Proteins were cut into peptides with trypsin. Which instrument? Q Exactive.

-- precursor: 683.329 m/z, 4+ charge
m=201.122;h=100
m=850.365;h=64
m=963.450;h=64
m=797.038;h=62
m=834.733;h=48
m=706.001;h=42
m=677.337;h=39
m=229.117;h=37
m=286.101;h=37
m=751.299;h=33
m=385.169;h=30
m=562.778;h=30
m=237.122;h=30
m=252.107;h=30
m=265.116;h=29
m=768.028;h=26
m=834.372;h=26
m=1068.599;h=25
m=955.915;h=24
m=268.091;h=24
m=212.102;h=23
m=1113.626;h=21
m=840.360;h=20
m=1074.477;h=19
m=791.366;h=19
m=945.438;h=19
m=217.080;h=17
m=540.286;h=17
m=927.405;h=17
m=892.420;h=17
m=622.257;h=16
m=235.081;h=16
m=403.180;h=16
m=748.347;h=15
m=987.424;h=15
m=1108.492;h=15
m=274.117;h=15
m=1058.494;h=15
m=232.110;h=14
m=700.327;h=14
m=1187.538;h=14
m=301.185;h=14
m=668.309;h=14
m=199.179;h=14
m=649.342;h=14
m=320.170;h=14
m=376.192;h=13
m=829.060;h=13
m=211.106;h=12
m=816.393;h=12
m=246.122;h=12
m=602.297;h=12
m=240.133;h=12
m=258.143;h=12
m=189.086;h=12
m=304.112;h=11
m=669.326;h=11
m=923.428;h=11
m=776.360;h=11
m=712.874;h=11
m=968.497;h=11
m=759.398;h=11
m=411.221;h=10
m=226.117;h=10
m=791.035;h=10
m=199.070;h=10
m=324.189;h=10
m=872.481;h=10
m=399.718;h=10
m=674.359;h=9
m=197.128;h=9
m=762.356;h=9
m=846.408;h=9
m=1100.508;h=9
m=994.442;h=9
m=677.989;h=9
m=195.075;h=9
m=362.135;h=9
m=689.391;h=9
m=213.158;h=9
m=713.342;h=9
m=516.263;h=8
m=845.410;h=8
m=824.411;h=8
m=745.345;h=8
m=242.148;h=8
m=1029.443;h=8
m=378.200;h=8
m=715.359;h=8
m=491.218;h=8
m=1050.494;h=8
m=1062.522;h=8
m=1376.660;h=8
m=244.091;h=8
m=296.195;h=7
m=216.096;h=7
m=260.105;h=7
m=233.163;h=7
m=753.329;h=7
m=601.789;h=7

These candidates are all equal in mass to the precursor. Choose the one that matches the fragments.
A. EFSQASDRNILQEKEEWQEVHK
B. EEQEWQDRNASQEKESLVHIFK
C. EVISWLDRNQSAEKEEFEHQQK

C. The b and y ions that match come to 1 for A, 0 for B and 14 for C.

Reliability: probable
Marked peaks: a2 = 201.12, y19+++ = 797.04, y20+++ = 834.73, y17+++ = 706.00, b2 = 229.12, y18+++ = 768.03, y8 = 1074.48, y7 = 945.44, y4 = 540.29, y17++ = 1058.49, y16+++ = 668.31, b2-H2O = 211.11, y6 = 816.39, y2-NH3 = 258.14, y5 = 669.33, b4-H2O = 411.22, b3-H2O = 324.19, y12++ = 745.35, y9++ = 601.79